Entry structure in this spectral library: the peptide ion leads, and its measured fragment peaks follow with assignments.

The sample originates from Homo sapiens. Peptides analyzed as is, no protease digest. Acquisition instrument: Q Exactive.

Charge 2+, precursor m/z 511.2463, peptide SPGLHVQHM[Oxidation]
(155.080, 4) (int. PG);
(157.097, 25) (a2);
(166.053, 29) (y1);
(185.092, 14) (b2);
(224.102, 9) (b3-H2O);
(239.114, 8) (y2-CH4SO);
(242.113, 31) (b3);
(251.148, 3) (int. LH);
(302.152, 6) (y5-CH4SO++);
(303.111, 27) (y2);
(308.171, 5) (int. GLH);
(327.201, 19) (a4);
(334.152, 12) (y5++);
(347.179, 3);
(355.197, 8) (b4);
(365.193, 8) (int. HVQ);
(367.172, 3) (y3-CH4SO);
(385.207, 4);
(393.185, 3);
(407.237, 5) (int. GLHV);
(413.157, 8) (y3-H2O);
(414.143, 10) (y3-NH3);
(431.168, 9) (y3);
(454.248, 12);
(464.261, 6) (a5);
(466.240, 11) (y4-CH4SO);
(474.249, 10) (b5-H2O);
(492.257, 10) (b5);
(504.291, 3) (int. PGLHV);
(530.238, 18) (y4);
(535.297, 6);
(563.323, 4);
(573.310, 3) (b6-H2O);
(591.324, 14) (b6);
(603.299, 26) (y5-CH4SO);
(608.346, 4);
(632.346, 7) (int. PGLHVQ);
(644.358, 4);
(667.298, 44) (y5);
(672.350, 6);
(691.373, 3);
(701.369, 9) (b7-H2O);
(716.375, 4);
(719.383, 30) (b7);
(720.375, 6);
(741.413, 11);
(769.400, 4);
(773.403, 36) (y7-CH4SO);
(780.378, 15) (y6);
(809.431, 8);
(811.426, 8);
(828.442, 41) (a8);
(837.401, 58) (y7);
(856.437, 33) (b8);
(857.426, 6);
(870.455, 40) (y8-CH4SO);
(874.440, 16);
(916.430, 7);
(934.439, 67);
(939.476, 17);
(957.487, 80);
(985.459, 10);
(1003.475, 27);
(1021.482, 100) (p)
Reliability: 99%

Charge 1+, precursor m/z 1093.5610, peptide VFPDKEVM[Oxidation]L
(129.102, 1);
(341.181, 10) (int. PDK);
(452.213, 1);
(470.226, 4) (int. PDKE);
(569.291, 9) (int. PDKEV);
(587.314, 2) (b5);
(635.344, 3) (y5);
(652.326, 2);
(698.349, 4) (b6-H2O);
(716.354, 18) (b6);
(717.344, 1);
(783.420, 9) (y7-CH4SO);
(787.432, 2) (a7);
(815.428, 24) (b7);
(829.412, 3) (y7-H2O);
(847.421, 34) (y7);
(898.470, 4) (b8-CH4SO);
(939.569, 2);
(961.552, 1);
(962.464, 8) (b8);
(979.422, 1);
(994.490, 2) (y8);
(1006.605, 1);
(1008.606, 1);
(1024.612, 100);
(1029.561, 14) (p-CH4SO);
(1040.569, 5);
(1042.534, 9);
(1046.593, 8);
(1048.583, 4);
(1049.572, 2);
(1051.699, 4);
(1075.550, 5) (p-H2O);
(1076.695, 10);
(1090.625, 2);
(1095.577, 1)
Reliability: 99%

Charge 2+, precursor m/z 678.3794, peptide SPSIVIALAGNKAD
(120.080, 16);
(129.102, 32);
(132.102, 15);
(136.076, 8);
(155.118, 7);
(157.097, 18) (a2);
(169.098, 7);
(171.392, 5);
(173.129, 7) (int. SI-CO);
(185.092, 35) (b2);
(201.123, 11) (int. SI);
(226.117, 8);
(227.232, 6);
(254.114, 36) (b3-H2O);
(267.131, 9);
(272.124, 25) (b3);
(280.165, 8) (int. PSI-H2O);
(282.154, 9);
(283.139, 10);
(298.176, 10) (int. PSI);
(333.176, 10) (y3);
(339.201, 12);
(349.187, 14);
(357.212, 19) (a4);
(367.198, 40) (b4-H2O);
(369.250, 8) (int. IALA);
(371.201, 11) (y8-H2O++);
(382.151, 19);
(385.207, 29) (b4);
(397.242, 12) (int. PSIV);
(410.201, 8);
(456.280, 18) (a5);
(484.273, 58) (b5);
(489.259, 9);
(504.239, 42) (y5);
(522.813, 9);
(523.301, 16);
(538.307, 8);
(555.321, 18);
(575.280, 46) (y6);
(580.354, 8);
(614.338, 27);
(626.361, 9) (y13-NH3++);
(650.392, 10) (b7-H2O);
(651.379, 16);
(668.401, 18) (b7);
(669.392, 12);
(670.379, 10);
(688.359, 33) (y7);
(739.444, 19);
(743.586, 11);
(759.397, 90) (y8);
(781.486, 11) (b8);
(838.505, 14);
(872.479, 98) (y9);
(880.440, 21);
(954.522, 13) (y10-NH3);
(971.552, 100) (y10);
(1090.588, 19);
(1171.658, 17) (y12)
Reliability: 99%

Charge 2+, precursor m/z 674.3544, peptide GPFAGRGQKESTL
(120.078, 1) (Imm-F);
(127.087, 3) (a2);
(155.081, 5) (b2);
(189.087, 2) (int. ST);
(233.149, 2) (y2);
(302.148, 3) (b3);
(345.193, 1) (a4);
(373.185, 1) (b4);
(523.250, 1);
(531.763, 2);
(577.315, 1) (y5);
(586.310, 2) (b6);
(643.332, 1) (b7);
(743.392, 2) (a8);
(771.388, 6) (b8);
(788.413, 2);
(844.428, 1);
(899.486, 8) (b9);
(915.463, 2);
(962.461, 1);
(975.526, 4) (y9);
(1000.533, 3) (a10);
(1010.525, 9) (b10-H2O);
(1028.527, 20) (b10);
(1029.517, 3) (y10-NH3);
(1046.557, 5) (y10);
(1062.532, 2);
(1097.542, 4) (b11-H2O);
(1115.552, 11) (b11);
(1172.589, 2);
(1188.608, 3) (a12);
(1193.627, 3) (y11);
(1198.594, 5) (b12-H2O);
(1213.542, 3);
(1216.605, 8) (b12);
(1234.615, 7);
(1290.685, 3) (y12);
(1301.695, 2);
(1311.679, 10);
(1329.692, 13);
(1347.697, 100) (p)
Reliability: 99%

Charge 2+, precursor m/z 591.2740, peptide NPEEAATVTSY
(120.081, 6);
(129.102, 11);
(136.076, 43) (Imm-Y);
(161.092, 8);
(165.055, 19);
(171.077, 8);
(182.081, 64) (y1);
(183.149, 27);
(189.087, 19);
(195.077, 5) (b2-NH3);
(199.108, 10);
(211.144, 11);
(212.102, 9) (b2);
(223.107, 13);
(227.102, 7);
(233.128, 15);
(251.103, 8) (y2-H2O);
(261.123, 19);
(269.114, 64) (y2);
(270.145, 5);
(282.181, 9);
(292.129, 5);
(305.107, 7);
(334.139, 11);
(341.146, 8) (b3);
(356.145, 17) (int. PEE);
(370.161, 5) (y3);
(427.182, 15) (int. PEEA);
(445.246, 5);
(470.186, 15) (b4);
(498.221, 7) (int. PEEAA);
(524.200, 8) (b5-NH3);
(541.226, 29) (b5);
(581.261, 16);
(595.236, 9) (b6-NH3);
(609.822, 5);
(612.261, 30) (b6);
(623.282, 20);
(672.370, 9);
(678.272, 8);
(680.324, 7);
(695.299, 59) (b7-H2O);
(713.309, 36) (b7);
(736.367, 30);
(743.411, 27);
(761.357, 19);
(789.392, 7);
(794.369, 26) (b8-H2O);
(807.402, 100);
(846.445, 11);
(849.409, 19);
(856.489, 28);
(874.437, 15);
(877.403, 11);
(895.416, 22) (b9-H2O);
(913.413, 37) (b9);
(920.486, 60);
(953.548, 9);
(984.447, 6);
(1002.489, 7);
(1017.541, 32);
(1030.471, 6);
(1143.568, 6);
(1180.579, 10)
Reliability: 99%

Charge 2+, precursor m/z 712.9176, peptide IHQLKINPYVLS
(120.080, 11);
(125.075, 5);
(129.102, 11);
(136.075, 7) (Imm-Y);
(166.061, 12);
(173.884, 6);
(216.124, 20);
(217.494, 5);
(219.134, 7) (y2);
(223.156, 9) (a2);
(233.129, 9) (int. PY-CO);
(235.146, 6);
(240.174, 5);
(251.150, 56) (b2);
(261.125, 13) (int. PY);
(298.201, 33);
(302.212, 6);
(319.141, 10);
(360.192, 12) (int. PYV);
(379.209, 24) (b3);
(405.188, 10);
(467.243, 14);
(472.784, 9) (b8++);
(473.800, 9);
(492.297, 13) (b4);
(499.301, 20);
(535.233, 9);
(545.803, 16) (b9-NH3++);
(547.813, 1);
(552.258, 13);
(562.247, 15);
(578.314, 9) (y5);
(590.358, 3);
(595.344, 17) (b10-NH3++);
(604.357, 3);
(615.344, 10);
(660.399, 11) (b11++);
(733.466, 14) (b6);
(847.512, 20) (b7);
(933.537, 7) (y8);
(939.536, 9);
(946.588, 11);
(956.533, 11);
(1079.635, 51) (a9);
(1093.626, 38);
(1107.623, 72) (b9);
(1174.668, 14) (y10);
(1178.704, 29) (a10);
(1206.694, 100) (b10)
Reliability: 99%